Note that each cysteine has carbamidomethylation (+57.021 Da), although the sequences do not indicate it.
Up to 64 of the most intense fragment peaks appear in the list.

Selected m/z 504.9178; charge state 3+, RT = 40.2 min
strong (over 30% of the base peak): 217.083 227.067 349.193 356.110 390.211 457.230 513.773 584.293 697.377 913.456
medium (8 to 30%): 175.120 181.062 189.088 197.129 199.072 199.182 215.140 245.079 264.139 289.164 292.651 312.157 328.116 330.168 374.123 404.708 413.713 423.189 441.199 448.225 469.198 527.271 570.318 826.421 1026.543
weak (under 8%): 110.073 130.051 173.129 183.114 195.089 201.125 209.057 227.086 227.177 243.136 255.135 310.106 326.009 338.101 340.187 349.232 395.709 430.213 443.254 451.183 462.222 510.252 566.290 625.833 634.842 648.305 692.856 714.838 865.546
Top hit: EDQ(+0.98)ILSELGHTNR 99%
Modified residues: deamidation on Q3 | Elemental formula: C62H101N19O25 | Calculated mass: 1511.7216 Da | Share of listed intensity explained: 84% | From protein: LIM/homeobox protein Lhx4 (LHX4, Q969G2)
Peak labels: 175.120 y1, 289.164 y2, 390.211 y3, 527.271 y4, 264.139 y4²⁺, 584.293 y5, 292.651 y5²⁺, 697.377 y6, 349.193 y6²⁺, 826.421 y7, 413.713 y7²⁺, 913.456 y8, 457.230 y8²⁺, 1026.543 y9, 513.773 y9²⁺, 570.318 y10²⁺, 634.842 y11²⁺, 245.079 b2, 374.123 b3, 510.252 y4-NH3, 255.135 y4-H2O²⁺, 566.290 y5-H2O, 340.187 y6-H2O²⁺, 404.708 y7-H2O²⁺, 448.225 y8-H2O²⁺, 625.833 y11-H2O²⁺, 227.067 b2-H2O, 356.110 b3-H2O, 469.198 b4-H2O, 217.083 a2, 173.129 internal-LS-CO, 183.114 internal-LS-H2O, 195.089 internal-GH, 199.182 internal-IL-CO, 201.125 internal-LS, 215.140 internal-Q(+0.98)I-CO, 227.177 internal-IL, 243.136 internal-Q(+0.98)I, 312.157 internal-LSE-H2O, 330.168 internal-LSE, 443.254 internal-Q(+0.98)ILS, 110.073 immonium H

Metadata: The origin of the sample is Homo sapiens. Enzymatic digestion was performed using trypsin. These are HCD spectra.